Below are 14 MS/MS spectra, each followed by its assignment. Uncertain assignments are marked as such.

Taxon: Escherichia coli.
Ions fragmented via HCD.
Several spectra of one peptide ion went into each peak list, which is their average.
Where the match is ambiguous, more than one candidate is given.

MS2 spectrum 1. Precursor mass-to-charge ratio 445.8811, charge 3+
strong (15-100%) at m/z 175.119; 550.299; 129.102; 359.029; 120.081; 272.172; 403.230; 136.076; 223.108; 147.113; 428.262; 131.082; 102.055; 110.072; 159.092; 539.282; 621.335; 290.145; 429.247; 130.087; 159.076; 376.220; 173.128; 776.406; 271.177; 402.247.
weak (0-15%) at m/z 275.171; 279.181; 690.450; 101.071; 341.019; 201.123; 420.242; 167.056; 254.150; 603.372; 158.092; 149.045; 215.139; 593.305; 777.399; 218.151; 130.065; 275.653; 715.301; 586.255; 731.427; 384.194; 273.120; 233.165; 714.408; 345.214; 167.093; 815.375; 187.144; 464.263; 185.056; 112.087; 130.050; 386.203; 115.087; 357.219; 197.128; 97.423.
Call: N[+0.9840]NKNNEAFLDR
Posterior probability: 35%
Could also be: NN[+0.9840]KNNEAFLDR [30%]; NNKNN[+0.9840]EAFLDR [20%]; NNKN[+0.9840]NEAFLDR [15%]
Same sequence; the site is what is uncertain.
Protein's organism: Escherichia coli
Assignments (top candidate):
102.055 → imm(E)
112.087 → imm(R-NH3)
120.081 → imm(F)
158.092 → y1-NH3
175.119 → y1
273.120 → y2-NH3
275.653 → y4²⁺
290.145 → y2
386.203 → y3-NH3
403.230 → y3
550.299 → y4
586.255 → b5
621.335 → y5
715.301 → b6

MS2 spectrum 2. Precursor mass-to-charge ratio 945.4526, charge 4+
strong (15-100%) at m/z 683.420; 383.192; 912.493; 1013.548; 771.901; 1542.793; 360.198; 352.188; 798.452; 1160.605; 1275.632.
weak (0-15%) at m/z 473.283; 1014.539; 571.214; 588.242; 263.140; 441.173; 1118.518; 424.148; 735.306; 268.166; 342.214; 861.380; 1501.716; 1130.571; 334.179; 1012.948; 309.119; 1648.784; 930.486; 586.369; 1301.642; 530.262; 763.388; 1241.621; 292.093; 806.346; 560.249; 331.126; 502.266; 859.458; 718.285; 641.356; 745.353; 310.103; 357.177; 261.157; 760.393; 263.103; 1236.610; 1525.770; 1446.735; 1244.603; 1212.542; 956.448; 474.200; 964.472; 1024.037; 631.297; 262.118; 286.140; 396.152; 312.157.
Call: NPDNFFAEN[+0.9840]EQAAFHPGHIVPGLDFTNDPLLQGR
Posterior probability: 90%
Could also be: none found
Protein's organism: Escherichia coli
Assignments:
262.118 → internal NF
263.103 → internal DF
268.166 → internal PGL
286.140 → internal GLD
309.119 → b3-H2O
310.103 → b3-NH3
331.126 → internal TND
342.214 → y6²⁺
360.198 → y3
383.192 → internal PGLD
424.148 → b4-NH3
441.173 → b4
473.283 → y4
474.200 → internal PDNF
530.262 → internal PGLDF
560.249 → a5
571.214 → b5-NH3
586.369 → y5
588.242 → b5
683.420 → y6
718.285 → b6-NH3
735.306 → b6
763.388 → y14-NH3²⁺
771.901 → y14²⁺
798.452 → y7
806.346 → b7
912.493 → y8
956.448 → b26³⁺
1013.548 → y9
1014.539 → y19-H2O²⁺
1160.605 → y10
1275.632 → y11
1525.770 → y14-NH3
1542.793 → y14

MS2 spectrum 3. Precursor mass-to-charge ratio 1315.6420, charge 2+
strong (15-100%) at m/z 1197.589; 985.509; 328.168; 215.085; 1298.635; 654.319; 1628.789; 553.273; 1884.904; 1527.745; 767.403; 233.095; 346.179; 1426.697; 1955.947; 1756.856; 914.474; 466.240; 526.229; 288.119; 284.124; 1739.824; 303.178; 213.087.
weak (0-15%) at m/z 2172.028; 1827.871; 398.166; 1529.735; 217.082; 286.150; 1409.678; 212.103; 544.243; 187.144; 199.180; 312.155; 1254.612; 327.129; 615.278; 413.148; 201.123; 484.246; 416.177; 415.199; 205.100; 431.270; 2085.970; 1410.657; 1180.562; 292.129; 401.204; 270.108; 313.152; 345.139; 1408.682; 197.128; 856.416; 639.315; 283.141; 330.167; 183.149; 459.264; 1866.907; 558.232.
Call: MTIISEAGAQTTQTPDAFLTSYQR
Posterior probability: 99%
Could also be: none found
Assignments:
201.123 → internal IS
205.100 → a2
213.087 → internal PD
215.085 → b2-H2O
217.082 → internal SE
233.095 → b2
270.108 → internal SEA-H2O
284.124 → internal PDA
286.150 → y2-NH3
288.119 → internal SEA
292.129 → internal YQ
303.178 → y2
312.155 → internal ISE-H2O
328.168 → b3-H2O
330.167 → internal ISE
345.139 → internal SEAG
346.179 → b3
401.204 → internal ISEA
431.270 → a4
459.264 → b4
466.240 → y3
553.273 → y4
654.319 → y5
767.403 → y6
856.416 → b9-H2O
914.474 → y7
985.509 → y8
1180.562 → y10-NH3
1197.589 → y10
1298.635 → y11
1408.682 → y12-H2O
1409.678 → y12-NH3
1426.697 → y12
1527.745 → y13
1628.789 → y14
1739.824 → y15-NH3
1756.856 → y15
1827.871 → y16
1866.907 → y17-H2O
1884.904 → y17
1955.947 → y18
2172.028 → y20

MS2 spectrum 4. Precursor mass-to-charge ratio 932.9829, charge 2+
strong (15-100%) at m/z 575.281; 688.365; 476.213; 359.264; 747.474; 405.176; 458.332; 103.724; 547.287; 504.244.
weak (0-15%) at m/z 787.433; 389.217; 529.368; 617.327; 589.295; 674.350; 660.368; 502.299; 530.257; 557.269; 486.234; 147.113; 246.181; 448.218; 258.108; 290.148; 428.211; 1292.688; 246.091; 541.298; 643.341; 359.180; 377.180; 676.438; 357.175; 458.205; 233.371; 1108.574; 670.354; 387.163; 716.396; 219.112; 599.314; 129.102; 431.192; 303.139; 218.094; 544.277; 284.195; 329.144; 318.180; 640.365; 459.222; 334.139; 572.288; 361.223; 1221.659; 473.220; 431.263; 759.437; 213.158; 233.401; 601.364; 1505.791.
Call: NMIN[+0.9840]VALNN[+0.9840]GTLQHPVK
Posterior probability: 55%
Could also be: NMIN[+0.9840]VALN[+0.9840]NGTLQHPVK [20%]; NMINVALN[+0.9840]N[+0.9840]GTLQHPVK [15%]
Same sequence; the site is what is uncertain.
Protein's organism: Escherichia coli
Assignments (top candidate):
129.102 → y1-H2O
147.113 → y1
218.094 → a2
246.091 → b2
246.181 → y2
359.180 → b3
1108.574 → y10
1221.659 → y11
1292.688 → y12

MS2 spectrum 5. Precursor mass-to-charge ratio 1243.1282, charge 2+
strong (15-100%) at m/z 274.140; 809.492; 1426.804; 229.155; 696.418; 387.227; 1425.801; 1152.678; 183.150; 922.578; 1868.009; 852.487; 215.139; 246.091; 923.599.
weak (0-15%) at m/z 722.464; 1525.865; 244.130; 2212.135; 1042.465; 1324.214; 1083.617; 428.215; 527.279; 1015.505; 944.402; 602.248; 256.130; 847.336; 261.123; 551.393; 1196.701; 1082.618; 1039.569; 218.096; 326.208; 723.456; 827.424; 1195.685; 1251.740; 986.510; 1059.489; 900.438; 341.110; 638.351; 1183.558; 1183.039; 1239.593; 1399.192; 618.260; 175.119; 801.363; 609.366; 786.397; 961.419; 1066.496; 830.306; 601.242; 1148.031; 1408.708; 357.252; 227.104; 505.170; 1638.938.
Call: NMSDGINDLVTELSGN[+0.9840]KPLVIPAS
Posterior probability: 90%
Could also be: none found
Protein's organism: Escherichia coli
Assignments:
218.096 → a2
244.130 → internal N[+0.9840]K
246.091 → b2
256.130 → y3-H2O
274.140 → y3
387.227 → y4
505.170 → b5
601.242 → b6-NH3
618.260 → b6
696.418 → y7
830.306 → b8-NH3
847.336 → b8
1042.465 → b10-NH3
1059.489 → b10
1083.617 → y11
1196.701 → y12
1426.804 → y14
1525.865 → y15
1638.938 → y16
1868.009 → y18
2212.135 → b21

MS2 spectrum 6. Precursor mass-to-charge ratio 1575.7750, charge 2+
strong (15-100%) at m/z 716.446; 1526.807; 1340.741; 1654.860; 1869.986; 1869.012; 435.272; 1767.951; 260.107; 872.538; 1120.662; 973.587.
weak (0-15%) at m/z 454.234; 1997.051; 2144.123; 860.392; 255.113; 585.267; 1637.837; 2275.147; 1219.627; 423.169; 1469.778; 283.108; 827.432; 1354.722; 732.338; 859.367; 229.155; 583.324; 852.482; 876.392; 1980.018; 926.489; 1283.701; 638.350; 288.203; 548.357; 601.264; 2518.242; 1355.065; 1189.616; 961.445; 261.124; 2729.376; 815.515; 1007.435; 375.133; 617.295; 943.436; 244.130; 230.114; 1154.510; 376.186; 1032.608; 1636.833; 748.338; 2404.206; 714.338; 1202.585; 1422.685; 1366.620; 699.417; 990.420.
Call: MQYPINEMFQTLQGEGYFTGVPAIFIR
Posterior probability: 99%
Could also be: none found
Protein's organism: Escherichia coli
Assignments:
230.114 → internal QT
260.107 → b2
261.124 → internal YP
288.203 → y2
375.133 → internal NEM
423.169 → b3
435.272 → y3
454.234 → internal PINE
548.357 → y4
585.267 → internal PINEM
699.417 → y6-NH3
716.446 → y6
732.338 → internal PINEMF
815.515 → y7
859.367 → b7-NH3
872.538 → y8
876.392 → b7
926.489 → y17-NH3²⁺
973.587 → y9
990.420 → b8-NH3
1007.435 → b8
1120.662 → y10
1154.510 → b9
1283.701 → y11
1340.741 → y12
1469.778 → y13
1526.807 → y14
1636.833 → y15-H2O
1637.837 → y15-NH3
1654.860 → y15
1767.951 → y16
1869.012 → y17
1869.986 → y17+i
1980.018 → y18-NH3
1997.051 → y18
2144.123 → y19
2275.147 → y20
2404.206 → y21
2518.242 → y22

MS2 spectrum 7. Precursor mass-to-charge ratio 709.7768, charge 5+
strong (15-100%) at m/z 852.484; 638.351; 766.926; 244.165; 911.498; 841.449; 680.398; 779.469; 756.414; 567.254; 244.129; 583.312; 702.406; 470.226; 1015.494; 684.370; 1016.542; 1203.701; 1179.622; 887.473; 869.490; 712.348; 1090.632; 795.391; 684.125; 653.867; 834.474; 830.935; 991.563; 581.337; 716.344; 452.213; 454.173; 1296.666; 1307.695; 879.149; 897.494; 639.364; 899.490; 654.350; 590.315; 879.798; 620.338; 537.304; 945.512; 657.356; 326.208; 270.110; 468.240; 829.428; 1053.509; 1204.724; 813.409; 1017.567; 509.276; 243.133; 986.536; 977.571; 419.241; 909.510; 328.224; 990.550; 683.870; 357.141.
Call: PDGSIIETPITANFREGLNVLQYFISTHGARK
Posterior probability: 90%
Could also be: none found
Protein's organism: Escherichia coli
Assignments:
270.110 → b3
357.141 → b4
452.213 → b5-H2O
470.226 → b5
583.312 → b6
590.315 → y10²⁺
654.350 → y11²⁺
712.348 → b7
756.414 → y7
795.391 → b8-H2O
813.409 → b8
841.449 → y22³⁺
852.484 → y8-NH3
869.490 → y8
879.149 → y23³⁺
911.498 → y24³⁺
1179.622 → y10
1307.695 → y11

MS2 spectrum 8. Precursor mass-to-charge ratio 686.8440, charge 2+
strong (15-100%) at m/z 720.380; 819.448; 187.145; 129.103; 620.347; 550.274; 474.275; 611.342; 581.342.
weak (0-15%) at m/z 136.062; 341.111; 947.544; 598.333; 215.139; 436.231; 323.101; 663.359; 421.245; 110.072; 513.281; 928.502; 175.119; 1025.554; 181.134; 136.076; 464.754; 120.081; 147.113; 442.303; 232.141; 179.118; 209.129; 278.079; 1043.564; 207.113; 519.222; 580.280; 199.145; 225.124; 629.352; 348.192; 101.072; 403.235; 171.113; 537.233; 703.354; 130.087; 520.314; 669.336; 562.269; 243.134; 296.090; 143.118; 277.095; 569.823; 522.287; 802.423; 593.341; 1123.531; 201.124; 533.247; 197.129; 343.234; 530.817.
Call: MT[+79.9663]IKVGINGFGR
Posterior probability: 99%
Could also be: none found
Protein's organism: Escherichia coli
Assignments:
120.081 → imm(F)
143.118 → internal GI-CO
171.113 → internal GI
175.119 → y1
232.141 → y2
436.231 → y4
474.275 → y9²⁺
522.287 → b10-H3PO4²⁺
530.817 → y10²⁺
533.247 → y5-NH3
550.274 → y5
562.269 → b10-H2O²⁺
663.359 → y6
703.354 → y7-NH3
720.380 → y7
802.423 → y8-NH3
819.448 → y8
947.544 → y9
1043.564 → b10-H3PO4
1123.531 → b10-H2O

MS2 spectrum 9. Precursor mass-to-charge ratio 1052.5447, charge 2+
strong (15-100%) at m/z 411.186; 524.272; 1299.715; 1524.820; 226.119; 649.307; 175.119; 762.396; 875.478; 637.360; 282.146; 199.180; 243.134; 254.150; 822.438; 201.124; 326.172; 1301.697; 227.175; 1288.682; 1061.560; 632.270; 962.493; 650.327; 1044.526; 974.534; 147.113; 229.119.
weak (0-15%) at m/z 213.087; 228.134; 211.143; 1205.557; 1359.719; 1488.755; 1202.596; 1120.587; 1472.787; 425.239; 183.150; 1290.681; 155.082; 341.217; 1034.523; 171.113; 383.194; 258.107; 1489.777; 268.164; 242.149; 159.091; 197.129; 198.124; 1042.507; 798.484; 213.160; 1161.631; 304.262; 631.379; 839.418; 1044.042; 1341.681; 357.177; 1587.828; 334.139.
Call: PGFSGADLANLVNEAALFAAR
Posterior probability: 90%
Could also be: none found
Protein's organism: Escherichia coli
Assignments:
155.082 → b2
175.119 → y1
962.493 → y9
1044.526 → y10-NH3
1061.560 → y10
1288.682 → y12
1359.719 → y13
1472.787 → y14
1587.828 → y15

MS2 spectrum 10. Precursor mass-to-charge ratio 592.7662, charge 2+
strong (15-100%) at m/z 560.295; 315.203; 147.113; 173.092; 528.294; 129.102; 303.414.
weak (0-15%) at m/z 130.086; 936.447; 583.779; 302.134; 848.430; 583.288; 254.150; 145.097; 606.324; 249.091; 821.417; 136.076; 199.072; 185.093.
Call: M[+15.9949]TDNTYQPAK
Posterior probability: 99%
Could also be: none found
Protein's organism: Escherichia coli
Assignments:
129.102 → y1-H2O
130.086 → y1-NH3
136.076 → imm(Y)
147.113 → y1
185.093 → b2-CH4SO
249.091 → b2
315.203 → y3
606.324 → y5
821.417 → y7
936.447 → y8

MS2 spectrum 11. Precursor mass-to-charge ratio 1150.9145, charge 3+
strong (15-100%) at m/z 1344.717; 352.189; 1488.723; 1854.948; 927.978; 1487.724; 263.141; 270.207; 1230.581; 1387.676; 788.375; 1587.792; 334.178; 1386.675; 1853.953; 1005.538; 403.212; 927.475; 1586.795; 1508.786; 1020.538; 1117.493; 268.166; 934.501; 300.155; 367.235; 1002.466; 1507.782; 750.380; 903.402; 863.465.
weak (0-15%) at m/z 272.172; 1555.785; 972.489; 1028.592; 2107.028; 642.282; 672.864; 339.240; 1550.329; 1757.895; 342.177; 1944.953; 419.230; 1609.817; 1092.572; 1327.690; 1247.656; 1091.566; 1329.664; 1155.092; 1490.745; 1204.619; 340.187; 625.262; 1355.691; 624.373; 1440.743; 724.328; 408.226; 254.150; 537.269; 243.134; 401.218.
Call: NNLDNAVEQLRQITGNYYPELAALNVENFK
Posterior probability: 99%
Could also be: none found
Protein's organism: Escherichia coli
Assignments:
300.155 → internal AVE
340.187 → internal PEL
342.177 → b3
408.226 → y3
537.269 → y4
625.262 → b6-NH3
642.282 → b6
672.864 → y12²⁺
724.328 → b7-NH3
750.380 → y6
863.465 → y7
934.501 → y8
972.489 → b17²⁺
1005.538 → y9
1247.656 → y11
1327.690 → y12-NH3
1344.717 → y12
1355.691 → y23²⁺
1440.743 → y25²⁺
1507.782 → y13
1508.786 → b13
1609.817 → b14
2107.028 → b18

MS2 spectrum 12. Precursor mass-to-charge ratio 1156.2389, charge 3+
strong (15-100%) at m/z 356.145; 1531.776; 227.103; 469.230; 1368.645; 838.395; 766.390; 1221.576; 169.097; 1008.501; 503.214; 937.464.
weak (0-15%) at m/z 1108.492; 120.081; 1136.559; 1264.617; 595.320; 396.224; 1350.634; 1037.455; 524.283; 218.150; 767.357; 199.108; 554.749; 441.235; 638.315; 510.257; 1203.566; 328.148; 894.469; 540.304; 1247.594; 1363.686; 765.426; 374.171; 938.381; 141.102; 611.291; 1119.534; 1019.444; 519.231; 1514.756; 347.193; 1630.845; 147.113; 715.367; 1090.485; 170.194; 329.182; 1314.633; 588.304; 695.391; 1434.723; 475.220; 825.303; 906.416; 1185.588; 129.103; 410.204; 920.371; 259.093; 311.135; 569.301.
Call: MTGGGFGGC[+57.0215]IVALFPEELVPAVQQAVAEQYEAK
Posterior probability: 99%
Could also be: none found
Assignments:
120.081 → imm(F)
129.103 → y1-H2O
141.102 → internal PA-CO
147.113 → y1
169.097 → internal PA
199.108 → internal PE-CO
218.150 → y2
227.103 → internal PE
259.093 → internal EE
329.182 → y3-H2O
347.193 → y3
356.145 → internal PEE
374.171 → internal FPE
396.224 → internal PAVQ
469.230 → internal PEEL
503.214 → internal FPEE
510.257 → y4
524.283 → internal PAVQQ
595.320 → internal PAVQQA
638.315 → y5
766.390 → y14²⁺
767.357 → y6
825.303 → b9
838.395 → y7
920.371 → b10-H2O
937.464 → y8
938.381 → b10
1008.501 → y9
1019.444 → b11-H2O
1037.455 → b11
1090.485 → b12-H2O
1108.492 → b12
1119.534 → y10-NH3
1136.559 → y10
1203.566 → b13-H2O
1221.576 → b13
1247.594 → y11-NH3
1264.617 → y11
1350.634 → b14-H2O
1363.686 → y12
1368.645 → b14
1434.723 → y13
1514.756 → y14-NH3
1531.776 → y14
1630.845 → y15

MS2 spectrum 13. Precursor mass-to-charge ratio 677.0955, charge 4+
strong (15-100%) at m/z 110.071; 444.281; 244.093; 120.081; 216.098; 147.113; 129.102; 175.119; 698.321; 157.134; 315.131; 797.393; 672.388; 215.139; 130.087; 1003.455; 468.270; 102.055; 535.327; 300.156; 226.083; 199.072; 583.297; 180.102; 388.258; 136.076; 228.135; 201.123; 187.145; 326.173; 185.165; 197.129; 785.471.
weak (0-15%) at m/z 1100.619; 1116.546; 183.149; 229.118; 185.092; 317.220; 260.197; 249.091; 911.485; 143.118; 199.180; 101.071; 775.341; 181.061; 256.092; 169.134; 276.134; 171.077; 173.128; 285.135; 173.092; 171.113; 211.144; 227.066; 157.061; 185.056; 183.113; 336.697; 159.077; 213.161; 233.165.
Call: N[+0.9840]EALM[+15.9949]TEILHDHAIDTVIHFAGLK
Posterior probability: 90%
Could also be: none found
Protein's organism: Escherichia coli
Assignments:
102.055 → imm(E)
110.071 → imm(H)
120.081 → imm(F)
129.102 → y1-H2O
130.087 → y1-NH3
147.113 → y1
227.066 → b2-H2O
260.197 → y2
276.134 → internal FAG
300.156 → internal AID
317.220 → y3
336.697 → y6²⁺
388.258 → y4
535.327 → y5
672.388 → y6
785.471 → y7
1100.619 → y10

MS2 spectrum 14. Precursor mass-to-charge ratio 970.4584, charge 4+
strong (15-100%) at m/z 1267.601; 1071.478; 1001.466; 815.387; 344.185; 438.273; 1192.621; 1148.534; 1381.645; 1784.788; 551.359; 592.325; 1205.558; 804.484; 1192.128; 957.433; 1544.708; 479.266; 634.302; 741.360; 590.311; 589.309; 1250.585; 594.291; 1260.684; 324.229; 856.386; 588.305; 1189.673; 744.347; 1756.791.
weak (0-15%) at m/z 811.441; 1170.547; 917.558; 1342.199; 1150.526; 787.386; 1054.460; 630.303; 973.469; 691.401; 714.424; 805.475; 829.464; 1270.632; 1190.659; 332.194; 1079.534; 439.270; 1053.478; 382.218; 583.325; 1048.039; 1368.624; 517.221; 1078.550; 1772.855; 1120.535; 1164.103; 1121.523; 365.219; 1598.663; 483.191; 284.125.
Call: MRNDINAWFGYDDSVPLLNLYNPVNTDFDFNAK
Posterior probability: 99%
Could also be: none found
Protein's organism: Escherichia coli
Assignments:
324.229 → internal PLL
332.194 → y3
438.273 → internal PLLN
439.270 → internal PLLN+i
479.266 → y4
483.191 → internal FGYD
517.221 → b4
551.359 → internal PLLNL
594.291 → y5
630.303 → b5
634.302 → y11²⁺
714.424 → internal PLLNLY
741.360 → y6
744.347 → b6
787.386 → a7
815.387 → b7
856.386 → y7
957.433 → y8
973.469 → a8
1001.466 → b8
1048.039 → y18²⁺
1071.478 → y9
1120.535 → a9
1121.523 → a9+i
1148.534 → b9
1170.547 → y10
1205.558 → b10
1250.585 → y11-NH3
1267.601 → y11
1368.624 → b11
1381.645 → y12
1544.708 → y13
1598.663 → b13
1756.791 → a15
1784.788 → b15